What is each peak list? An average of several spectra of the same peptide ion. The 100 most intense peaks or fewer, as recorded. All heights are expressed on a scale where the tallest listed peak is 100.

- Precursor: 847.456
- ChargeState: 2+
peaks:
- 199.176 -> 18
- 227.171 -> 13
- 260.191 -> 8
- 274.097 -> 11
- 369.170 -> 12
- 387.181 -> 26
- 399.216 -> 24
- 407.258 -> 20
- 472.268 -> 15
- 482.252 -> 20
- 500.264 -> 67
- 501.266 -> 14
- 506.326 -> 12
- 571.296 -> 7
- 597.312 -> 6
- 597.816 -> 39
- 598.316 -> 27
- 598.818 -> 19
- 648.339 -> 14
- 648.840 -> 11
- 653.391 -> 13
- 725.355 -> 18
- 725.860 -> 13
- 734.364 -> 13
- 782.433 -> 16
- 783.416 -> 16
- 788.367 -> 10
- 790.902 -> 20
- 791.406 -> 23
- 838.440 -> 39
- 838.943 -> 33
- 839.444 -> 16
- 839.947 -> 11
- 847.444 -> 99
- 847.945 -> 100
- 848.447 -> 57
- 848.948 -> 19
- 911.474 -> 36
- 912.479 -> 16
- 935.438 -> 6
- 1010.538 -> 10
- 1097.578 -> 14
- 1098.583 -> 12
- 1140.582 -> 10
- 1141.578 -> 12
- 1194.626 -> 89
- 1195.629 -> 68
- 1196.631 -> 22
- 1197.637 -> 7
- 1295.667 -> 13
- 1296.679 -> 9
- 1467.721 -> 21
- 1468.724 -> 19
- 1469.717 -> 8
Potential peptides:
  LIGDTPSVEEFVFLK [very high]
Share of listed intensity explained: 95%
Cleavages seen: 12 of 14
Peak labels:
mz,ion
199.18,a2
227.17,b2
260.19,y2
274.10,internal GDT
387.18,internal IGDT
399.22,b4
407.26,y3
472.27,a5
482.25,b5-H2O
500.26,b5
501.27,b5 isotope
506.33,y4
597.31,b6
597.82,y10^2
598.32,y10^2 isotope
598.82,y10^2 2nd isotope
648.34,y11^2
648.84,y11^2 isotope
653.39,y5
725.36,y13-H2O^2
725.86,y13-H2O^2 isotope
734.36,y13^2
782.43,y6
783.42,b8
790.90,y14^2
791.41,y14^2 isotope
838.44,precursor-H2O^2
838.94,precursor-H2O^2 isotope
839.44,precursor-H2O^2 2nd isotope
839.95,precursor-H2O^2 3rd isotope
847.44,precursor^2
847.95,precursor^2 isotope
848.45,precursor^2 2nd isotope
848.95,precursor^2 3rd isotope
911.47,y7
912.48,y7 isotope
1010.54,y8
1097.58,y9
1098.58,y9 isotope
1194.63,y10
1195.63,y10 isotope
1196.63,y10 2nd isotope
1197.64,y10 3rd isotope
1295.67,y11
1296.68,y11 isotope
1467.72,y13
1468.72,y13 isotope
1469.72,y13 2nd isotope

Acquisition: Sample: Zea mays. Note that fragmentation was by CID.